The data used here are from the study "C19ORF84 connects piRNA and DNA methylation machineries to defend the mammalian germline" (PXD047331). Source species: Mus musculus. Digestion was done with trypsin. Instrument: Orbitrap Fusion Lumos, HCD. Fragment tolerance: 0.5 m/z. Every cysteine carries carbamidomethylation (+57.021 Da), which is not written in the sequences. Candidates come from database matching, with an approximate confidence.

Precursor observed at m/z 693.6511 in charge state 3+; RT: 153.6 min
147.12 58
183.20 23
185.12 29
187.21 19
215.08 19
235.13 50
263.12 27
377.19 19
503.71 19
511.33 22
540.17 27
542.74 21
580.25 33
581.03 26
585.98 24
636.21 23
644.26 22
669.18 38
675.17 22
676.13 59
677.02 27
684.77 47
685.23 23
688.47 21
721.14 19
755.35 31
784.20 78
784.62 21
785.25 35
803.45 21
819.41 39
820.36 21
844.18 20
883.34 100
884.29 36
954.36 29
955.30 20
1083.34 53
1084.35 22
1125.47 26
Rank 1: VYFDETAQEIVDEFAM[+15.9949]R (99%)
Modified residues: oxidation on M16
Monoisotopic mass: 2077.9303 Da
Share of listed intensity explained: 46%
Bond coverage: 9 of 16
Observed mass: 2077.931 Da
Annotated peaks:
235.13 a2
263.12 b2
540.17 y4
636.21 b5-H2O
669.18 y5
755.35 b6
784.20 y6
844.18 b14^2
883.34 y7
884.29 y7 isotope
954.36 b8
955.30 b8 isotope
1083.34 b9
1084.35 b9 isotope
1125.47 y9